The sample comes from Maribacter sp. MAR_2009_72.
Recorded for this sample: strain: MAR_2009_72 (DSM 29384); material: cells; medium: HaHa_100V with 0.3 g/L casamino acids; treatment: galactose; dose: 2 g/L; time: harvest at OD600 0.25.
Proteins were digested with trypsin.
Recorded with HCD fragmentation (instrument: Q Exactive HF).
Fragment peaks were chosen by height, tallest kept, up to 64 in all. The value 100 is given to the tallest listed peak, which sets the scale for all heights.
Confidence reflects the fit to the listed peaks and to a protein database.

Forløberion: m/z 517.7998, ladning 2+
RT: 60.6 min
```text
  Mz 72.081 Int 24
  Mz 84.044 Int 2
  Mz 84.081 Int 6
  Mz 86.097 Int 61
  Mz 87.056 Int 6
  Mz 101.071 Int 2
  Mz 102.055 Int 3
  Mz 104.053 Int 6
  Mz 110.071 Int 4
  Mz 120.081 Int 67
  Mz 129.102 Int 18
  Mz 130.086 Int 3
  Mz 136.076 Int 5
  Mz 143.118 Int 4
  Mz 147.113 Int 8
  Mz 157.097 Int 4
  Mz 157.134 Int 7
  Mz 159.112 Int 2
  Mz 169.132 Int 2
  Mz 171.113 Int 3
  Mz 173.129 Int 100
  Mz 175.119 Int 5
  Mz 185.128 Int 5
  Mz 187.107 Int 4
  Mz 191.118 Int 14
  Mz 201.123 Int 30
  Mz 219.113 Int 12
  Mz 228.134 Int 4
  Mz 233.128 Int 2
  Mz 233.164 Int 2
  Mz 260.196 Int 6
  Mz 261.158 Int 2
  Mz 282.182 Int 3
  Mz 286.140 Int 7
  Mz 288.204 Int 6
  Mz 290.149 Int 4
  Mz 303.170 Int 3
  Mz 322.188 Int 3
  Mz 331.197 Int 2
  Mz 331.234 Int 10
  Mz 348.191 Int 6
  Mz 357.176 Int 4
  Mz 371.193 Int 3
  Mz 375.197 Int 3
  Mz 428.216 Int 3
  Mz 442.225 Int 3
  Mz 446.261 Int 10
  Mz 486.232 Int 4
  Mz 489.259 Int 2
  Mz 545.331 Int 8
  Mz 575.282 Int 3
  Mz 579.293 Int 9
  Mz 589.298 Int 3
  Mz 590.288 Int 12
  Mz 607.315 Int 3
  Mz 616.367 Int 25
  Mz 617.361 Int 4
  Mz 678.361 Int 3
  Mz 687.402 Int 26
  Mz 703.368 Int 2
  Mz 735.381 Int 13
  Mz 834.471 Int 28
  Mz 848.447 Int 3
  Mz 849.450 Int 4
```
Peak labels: 147.11 y1 | 260.20 y2 | 331.23 y3 | 446.26 y4 | 545.33 y5 | 616.37 y6 | 687.40 y7 | 834.47 y8 | 201.12 b2 | 348.19 b3 | 129.10 y1-H2O | 130.09 y1-NH3 | 173.13 a2 | 143.12 internal AV-CO | 157.13 internal AL-CO | 171.11 internal AV | 185.13 internal AL | 191.12 internal FA-CO | 219.11 internal FA | 233.16 internal LF-CO | 261.16 internal LF | 286.14 internal AVD | 290.15 internal FAA | 357.18 internal AAVD | 72.08 imm(V) | 84.08 imm(K-NH3) | 86.10 imm(L/I) | 120.08 imm(F)
Peptide matches:
1) SLFAAVDALK - 0.99
Elemental formula: C48H79N11O14 | Monoisotopic mass: 1033.5808 Da | Precursor mass error: +4.1 ppm | Intensity explained: 77% | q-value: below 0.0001 | Precursor neutral mass: 1033.585 Da | Residues the ladder does not order: S1-L2